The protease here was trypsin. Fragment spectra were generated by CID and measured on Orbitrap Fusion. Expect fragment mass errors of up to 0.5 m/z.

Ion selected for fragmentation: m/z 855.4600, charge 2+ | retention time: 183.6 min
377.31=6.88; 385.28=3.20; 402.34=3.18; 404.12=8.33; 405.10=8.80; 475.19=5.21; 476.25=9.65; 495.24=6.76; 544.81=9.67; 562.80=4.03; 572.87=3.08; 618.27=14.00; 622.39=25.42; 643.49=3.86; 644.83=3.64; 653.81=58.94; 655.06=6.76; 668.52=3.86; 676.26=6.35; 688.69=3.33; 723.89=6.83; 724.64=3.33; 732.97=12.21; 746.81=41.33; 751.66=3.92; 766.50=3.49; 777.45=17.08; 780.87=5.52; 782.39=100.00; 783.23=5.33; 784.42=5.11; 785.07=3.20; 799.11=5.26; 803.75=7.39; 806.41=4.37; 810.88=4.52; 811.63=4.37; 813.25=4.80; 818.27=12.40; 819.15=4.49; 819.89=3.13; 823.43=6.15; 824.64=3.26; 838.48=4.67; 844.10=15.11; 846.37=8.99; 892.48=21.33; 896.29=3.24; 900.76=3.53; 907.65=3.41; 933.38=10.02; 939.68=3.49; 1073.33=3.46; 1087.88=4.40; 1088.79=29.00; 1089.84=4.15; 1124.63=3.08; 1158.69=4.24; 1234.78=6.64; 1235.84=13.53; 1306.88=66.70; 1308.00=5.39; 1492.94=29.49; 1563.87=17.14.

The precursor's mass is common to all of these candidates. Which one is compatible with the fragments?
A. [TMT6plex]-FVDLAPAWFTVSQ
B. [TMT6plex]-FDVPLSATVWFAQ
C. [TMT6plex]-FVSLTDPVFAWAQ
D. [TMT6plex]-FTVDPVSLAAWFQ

Option C, [TMT6plex]-FVSLTDPVFAWAQ. Counting the matched b and y ions gives 5 for A, 5 for B, 16 for C and 4 for D.

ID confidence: very strong
Peak labels: 377.31 = b(1); 404.12 = y(3); 475.19 = y(4); 476.25 = b(2); 622.39 = y(5); 676.26 = b(4); 777.45 = b(5); 818.27 = y(7); 819.15 = y(7) 13C; 846.37 = p-18(2+); 892.48 = b(6); 933.38 = y(8); 1088.79 = b(8); 1089.84 = b(8) 13C; 1234.78 = y(11); 1235.84 = b(9); 1306.88 = b(10); 1308.00 = b(10) 13C; 1492.94 = b(11); 1563.87 = b(12)